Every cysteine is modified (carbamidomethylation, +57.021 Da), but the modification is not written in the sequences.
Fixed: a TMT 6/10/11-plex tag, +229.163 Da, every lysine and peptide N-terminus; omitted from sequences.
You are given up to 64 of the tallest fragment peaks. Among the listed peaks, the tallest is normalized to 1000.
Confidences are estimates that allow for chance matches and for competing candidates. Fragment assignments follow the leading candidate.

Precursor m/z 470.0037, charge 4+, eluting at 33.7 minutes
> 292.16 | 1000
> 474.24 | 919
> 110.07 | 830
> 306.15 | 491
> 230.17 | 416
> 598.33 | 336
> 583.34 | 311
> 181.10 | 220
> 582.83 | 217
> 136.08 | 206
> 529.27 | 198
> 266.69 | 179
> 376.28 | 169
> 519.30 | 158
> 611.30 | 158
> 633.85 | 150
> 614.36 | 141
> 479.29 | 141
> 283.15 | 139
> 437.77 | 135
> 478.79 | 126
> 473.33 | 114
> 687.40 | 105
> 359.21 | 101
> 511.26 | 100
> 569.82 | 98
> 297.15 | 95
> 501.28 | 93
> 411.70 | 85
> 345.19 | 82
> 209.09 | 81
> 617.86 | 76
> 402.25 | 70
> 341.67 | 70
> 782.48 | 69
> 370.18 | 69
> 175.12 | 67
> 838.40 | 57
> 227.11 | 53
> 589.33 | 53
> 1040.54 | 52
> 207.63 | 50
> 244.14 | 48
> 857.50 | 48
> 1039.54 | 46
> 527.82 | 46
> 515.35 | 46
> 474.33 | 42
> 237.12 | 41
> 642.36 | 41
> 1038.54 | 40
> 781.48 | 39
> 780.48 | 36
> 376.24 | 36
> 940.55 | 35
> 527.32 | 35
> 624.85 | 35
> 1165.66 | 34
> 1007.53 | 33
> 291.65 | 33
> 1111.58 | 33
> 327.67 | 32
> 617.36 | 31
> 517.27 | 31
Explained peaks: 376.28 = y1, 266.69 = y2(2+), 437.77 = y6(2+), 519.30 = y7(2+), 569.82 = y8(2+), 598.33 = y9(2+), 633.85 = y10(2+), 359.21 = b1, 474.24 = b2, 611.30 = b3, 306.15 = b3(2+), 341.67 = b4(2+), 370.18 = b5(2+), 515.35 = y2-NH3, 687.40 = y4-NH3, 857.50 = y6-NH3, 589.33 = y9-H2O(2+), 624.85 = y10-H2O(2+), 297.15 = b3-H2O(2+), 411.70 = b6-H2O(2+), 110.07 = immonium H, 136.08 = immonium Y, 230.17 = cleaved tag
Interpretation: EDHAGTYGLGDRK (very strong)
Precursor mass error: +0.7 ppm; Backbone bonds with an ion: 9 of 12; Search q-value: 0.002; Measured neutral mass: 1875.986 Da; Residues whose order the peaks leave open: G8-D11

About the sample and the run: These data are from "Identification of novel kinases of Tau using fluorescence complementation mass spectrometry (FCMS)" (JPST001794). Source organism: Homo sapiens. Recorded for this sample: treatment: in vitro phosphorylation by ZAP70. The protease used was trypsin.